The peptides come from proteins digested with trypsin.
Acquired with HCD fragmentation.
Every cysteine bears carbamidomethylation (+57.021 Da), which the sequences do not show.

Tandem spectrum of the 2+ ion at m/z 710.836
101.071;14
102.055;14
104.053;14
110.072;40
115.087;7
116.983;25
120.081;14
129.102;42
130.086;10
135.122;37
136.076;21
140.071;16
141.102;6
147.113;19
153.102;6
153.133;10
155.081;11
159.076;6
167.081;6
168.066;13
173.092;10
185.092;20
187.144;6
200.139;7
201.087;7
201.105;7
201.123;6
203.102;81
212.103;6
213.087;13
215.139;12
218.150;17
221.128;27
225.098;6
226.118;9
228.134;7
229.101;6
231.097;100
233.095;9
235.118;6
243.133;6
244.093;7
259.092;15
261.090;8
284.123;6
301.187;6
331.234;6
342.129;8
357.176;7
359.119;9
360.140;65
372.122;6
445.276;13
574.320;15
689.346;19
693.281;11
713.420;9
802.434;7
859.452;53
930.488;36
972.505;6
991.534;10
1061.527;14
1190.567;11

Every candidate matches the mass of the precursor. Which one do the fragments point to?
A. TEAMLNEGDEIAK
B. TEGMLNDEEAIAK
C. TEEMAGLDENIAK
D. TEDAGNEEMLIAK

Result: C, TEEMAGLDENIAK. b and y ions matched to peaks: 5 for A, 5 for B, 13 for C and 5 for D.

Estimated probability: 99%
Labelled peaks: 102.055 = immonium E, 104.053 = immonium M, 129.102 = y1-H2O, 130.086 = y1-NH3, 147.113 = y1, 200.139 = y2-H2O, 201.123 = y2-NH3, 203.102 = a2, 213.087 = b2-H2O, 218.150 = y2, 228.134 = int(NI), 231.097 = b2, 233.095 = int(EM-CO), 244.093 = int(EN), 259.092 = int(EE), 261.090 = int(EM), 331.234 = y3, 342.129 = b3-H2O, 357.176 = int(ENI), 359.119 = int(DEN), 360.140 = b3, 445.276 = y4, 574.320 = y5, 689.346 = y6, 802.434 = y7, 859.452 = y8, 930.488 = y9, 1061.527 = y10, 1190.567 = y11